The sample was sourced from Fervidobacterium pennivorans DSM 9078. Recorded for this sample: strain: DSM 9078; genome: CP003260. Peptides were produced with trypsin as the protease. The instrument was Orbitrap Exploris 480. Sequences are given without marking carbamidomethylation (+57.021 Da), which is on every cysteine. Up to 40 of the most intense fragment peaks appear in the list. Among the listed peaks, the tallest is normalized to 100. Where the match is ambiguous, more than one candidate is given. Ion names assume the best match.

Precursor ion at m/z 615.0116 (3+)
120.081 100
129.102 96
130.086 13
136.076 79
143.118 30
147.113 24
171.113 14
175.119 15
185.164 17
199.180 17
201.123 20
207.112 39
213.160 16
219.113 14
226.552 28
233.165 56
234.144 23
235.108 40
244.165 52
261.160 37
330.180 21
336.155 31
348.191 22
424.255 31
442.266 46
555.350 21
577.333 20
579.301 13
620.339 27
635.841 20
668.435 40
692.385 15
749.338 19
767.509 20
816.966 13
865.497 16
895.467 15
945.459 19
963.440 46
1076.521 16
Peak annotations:
147.113 → y1 +K
244.165 → y2 +P
442.266 → y4 +PT
555.350 → y5 +I
668.435 → y6 +L
767.509 → y7 +V
749.338 → b6
963.440 → b8 +VD
1076.521 → b9 +I
129.102 → y1-H2O
130.086 → y1-NH3
424.255 → y4-H2O
579.301 → b10-H2O++
635.841 → b11-H2O++
692.385 → b12-H2O++
136.076 → Y immonium
Peptide call: LKDYNDVDIVLIPTPK [firm, 99%]
Calculated monoisotopic mass: 1842.0139 Da; Explained intensity: 46%; Backbone bonds with an ion: 8 of 15; Protein's organism: Fervidobacterium pennivorans; Measured neutral mass: 1842.013 Da; Stretches of unproven order: L1-D6, V7-D8, P13-T14